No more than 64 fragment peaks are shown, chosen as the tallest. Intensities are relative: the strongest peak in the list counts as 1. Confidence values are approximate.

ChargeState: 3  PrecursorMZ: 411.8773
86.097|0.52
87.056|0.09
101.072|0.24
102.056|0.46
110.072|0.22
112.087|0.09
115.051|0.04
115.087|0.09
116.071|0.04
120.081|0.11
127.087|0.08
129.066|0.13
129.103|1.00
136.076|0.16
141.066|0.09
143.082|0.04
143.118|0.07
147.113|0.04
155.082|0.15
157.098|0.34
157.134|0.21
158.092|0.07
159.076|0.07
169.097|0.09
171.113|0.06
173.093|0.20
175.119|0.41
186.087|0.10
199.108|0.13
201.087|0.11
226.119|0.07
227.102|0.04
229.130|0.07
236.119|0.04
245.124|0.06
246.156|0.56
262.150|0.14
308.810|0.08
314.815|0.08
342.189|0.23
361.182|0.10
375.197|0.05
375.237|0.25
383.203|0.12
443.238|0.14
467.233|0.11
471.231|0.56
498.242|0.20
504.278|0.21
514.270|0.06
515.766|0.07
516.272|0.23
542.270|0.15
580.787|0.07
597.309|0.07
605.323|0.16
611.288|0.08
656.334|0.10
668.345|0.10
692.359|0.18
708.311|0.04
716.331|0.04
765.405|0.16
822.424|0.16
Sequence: RANEASTELSR (near certain)
Chemical formula: C48H84N18O20
Precursor mass error: -0.7 ppm
Species: Myxococcus xanthus
Precursor neutral mass: 1232.610 Da
Peak annotations: 86.10 -> imm. L/I, 87.06 -> imm. N, 102.06 -> imm. E, 112.09 -> imm. R-NH3, 158.09 -> y1-NH3, 175.12 -> y1, 236.12 -> b4²⁺, 245.12 -> y2-NH3, 262.15 -> y2, 342.19 -> b3, 375.24 -> y3, 443.24 -> a4, 471.23 -> b4, 504.28 -> y4, 514.27 -> a5, 542.27 -> b5, 605.32 -> y5, 611.29 -> b6-H2O, 692.36 -> y6

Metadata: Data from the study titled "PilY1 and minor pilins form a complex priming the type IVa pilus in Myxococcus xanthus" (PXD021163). Species sampled: Myxococcus xanthus DK 1622. Conditions of this sample: strain: DK1622 derivative. Digest: trypsin. Tandem mass spectra were obtained on Q Exactive.